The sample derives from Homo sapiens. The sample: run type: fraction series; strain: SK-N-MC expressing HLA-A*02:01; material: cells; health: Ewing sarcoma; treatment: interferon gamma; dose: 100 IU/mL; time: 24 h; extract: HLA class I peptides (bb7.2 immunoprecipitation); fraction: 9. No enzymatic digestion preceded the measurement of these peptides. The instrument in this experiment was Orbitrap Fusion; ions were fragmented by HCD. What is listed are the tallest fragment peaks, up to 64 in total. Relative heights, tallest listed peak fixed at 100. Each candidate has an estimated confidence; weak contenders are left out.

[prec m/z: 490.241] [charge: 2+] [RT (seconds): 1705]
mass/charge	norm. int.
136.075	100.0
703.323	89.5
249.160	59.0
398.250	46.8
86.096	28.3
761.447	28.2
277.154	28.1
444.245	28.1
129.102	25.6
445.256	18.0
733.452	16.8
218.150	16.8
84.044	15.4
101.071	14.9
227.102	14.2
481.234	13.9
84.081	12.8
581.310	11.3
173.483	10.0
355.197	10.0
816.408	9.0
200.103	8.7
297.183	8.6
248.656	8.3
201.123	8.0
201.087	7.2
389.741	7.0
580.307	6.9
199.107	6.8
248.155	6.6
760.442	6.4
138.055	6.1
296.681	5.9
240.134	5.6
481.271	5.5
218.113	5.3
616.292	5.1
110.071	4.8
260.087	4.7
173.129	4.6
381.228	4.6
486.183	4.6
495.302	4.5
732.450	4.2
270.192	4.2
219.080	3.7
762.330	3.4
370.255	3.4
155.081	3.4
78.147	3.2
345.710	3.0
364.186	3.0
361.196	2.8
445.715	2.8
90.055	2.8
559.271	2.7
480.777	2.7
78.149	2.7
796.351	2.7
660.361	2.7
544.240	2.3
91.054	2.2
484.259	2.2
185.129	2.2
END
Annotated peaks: y1 at 90.055 | y2 at 218.150 | y4 at 444.245 | y5 at 559.271 | y6 at 616.292 | y7 at 703.323 | y8 at 816.408 | b2 at 277.154 | b3 at 364.186 | b7 at 762.330 | b8(2+) at 445.715 | y2-NH3 at 201.123 | a2 at 249.160 | prec-H2O(2+) at 481.234 | PE-CO internal at 199.107 | PE internal at 227.102 | SGD internal at 260.087 | PEK internal at 355.197 | Imm-E-H2O at 84.044 | Imm-K-NH3 at 84.081 | Imm-L/I at 86.096 | Imm-Y at 136.075
Interpretation: YLSGDPEKA (0.99)
Modifications: none; Monoisotopic mass: 978.4658 Da; Explained intensity: 58%; Bonds covered: 7 of 8; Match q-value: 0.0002; Precursor neutral mass: 978.467 Da; Stretches of unproven order: P6-E7
Likely co-fragmented peptide: RLQPPPAQA (2+), giving y2 at 218.113 | b2 at 270.192 | b3 at 398.250 | b4 at 495.302 | y6 at 580.307 | b7 at 760.442